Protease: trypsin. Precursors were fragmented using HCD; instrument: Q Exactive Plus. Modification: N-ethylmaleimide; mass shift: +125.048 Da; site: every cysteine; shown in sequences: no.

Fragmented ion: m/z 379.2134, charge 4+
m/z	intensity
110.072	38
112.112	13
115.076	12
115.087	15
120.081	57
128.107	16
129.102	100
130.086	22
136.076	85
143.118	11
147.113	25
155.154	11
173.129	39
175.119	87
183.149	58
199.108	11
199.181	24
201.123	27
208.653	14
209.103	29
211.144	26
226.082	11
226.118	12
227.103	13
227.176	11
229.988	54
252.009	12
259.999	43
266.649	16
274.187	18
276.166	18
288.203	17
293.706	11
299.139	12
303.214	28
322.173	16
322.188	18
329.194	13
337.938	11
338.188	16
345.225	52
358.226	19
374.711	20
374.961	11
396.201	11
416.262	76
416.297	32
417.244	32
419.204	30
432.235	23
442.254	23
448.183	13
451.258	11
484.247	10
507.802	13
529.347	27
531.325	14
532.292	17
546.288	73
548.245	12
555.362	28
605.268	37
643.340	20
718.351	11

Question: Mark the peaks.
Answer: 175.119 is y_1 +R, 274.187 is y_2 +V, 345.225 is y_3 +A, 416.262 is y_4 +A, 529.347 is y_5 +L, 451.258 is y_8(2+) +EDK, 507.802 is y_9(2+) +L, 442.254 is y_8-H2O(2+), 226.082 is b_2-NH3, 484.247 is b_8-H2O(2+), 374.711 is precursor-H2O(4+), 374.961 is precursor-NH3(4+)

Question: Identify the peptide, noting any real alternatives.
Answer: QNEKLEDKLAAVR [almost certain, 99%]

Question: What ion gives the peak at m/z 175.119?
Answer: Peak at m/z 175.119, assigned y_1: the last residue (R), charge 1+.

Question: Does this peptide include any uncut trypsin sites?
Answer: 2: after K4 and K8.

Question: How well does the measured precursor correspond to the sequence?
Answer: The error is -1.0 ppm relative to the theoretical m/z of 379.2138.

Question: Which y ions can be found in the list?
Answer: y1, y2, y3, y4, y5, y8 and y9.